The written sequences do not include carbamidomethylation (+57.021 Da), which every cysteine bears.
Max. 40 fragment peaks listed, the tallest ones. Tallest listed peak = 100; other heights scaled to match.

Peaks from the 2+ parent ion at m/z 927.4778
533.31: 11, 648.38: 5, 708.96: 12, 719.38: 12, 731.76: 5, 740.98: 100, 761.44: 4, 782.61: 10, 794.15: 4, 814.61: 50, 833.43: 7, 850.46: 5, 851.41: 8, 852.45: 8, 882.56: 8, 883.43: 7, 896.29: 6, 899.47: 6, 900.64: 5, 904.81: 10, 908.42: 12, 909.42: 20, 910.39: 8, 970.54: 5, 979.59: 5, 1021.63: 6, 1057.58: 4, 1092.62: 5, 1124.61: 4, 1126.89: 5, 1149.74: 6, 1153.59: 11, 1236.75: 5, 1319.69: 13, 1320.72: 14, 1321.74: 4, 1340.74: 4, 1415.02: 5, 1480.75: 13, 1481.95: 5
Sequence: ILFPM(ox)SGLQEFDATLR
Probability correct: 0.90
Molecular formula: C84H132N20O25S; Monoisotopic mass: 1852.9393 Da; Precursor error: +0.9 ppm; Explained intensity: 45%; Backbone bonds with an ion: 7 of 15; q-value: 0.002; Protein match: TIGR04551 family protein (MXAN_5931, Q1CZV5); Residues: 639-654; Organism: Myxococcus xanthus; Specificity: one end was not made by the enzyme
Assigned peaks:
y13^2+: 740.98
y14^2+: 814.61
y7-H2O: 833.43
y7: 851.41
y8: 979.59
y9: 1092.62
y10: 1149.74
y11: 1236.75
y13: 1480.75

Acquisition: The sample originates from Myxococcus xanthus DK 1622. Colony cells at interaction zone scraped from CTT agar, sonicated in PBS, reduced/alkylated, filter desalted, trypsin in-solution digest, ZipTip C18; nano-LC C18 (Reprosil) 120 min gradient, LTQ Orbitrap Velos Pro, DDA top10 CID. The sample was digested using trypsin. MS2 spectra: CID, acquired on LTQ Orbitrap Velos. The fragment scans are low resolution (about ±0.5 m/z).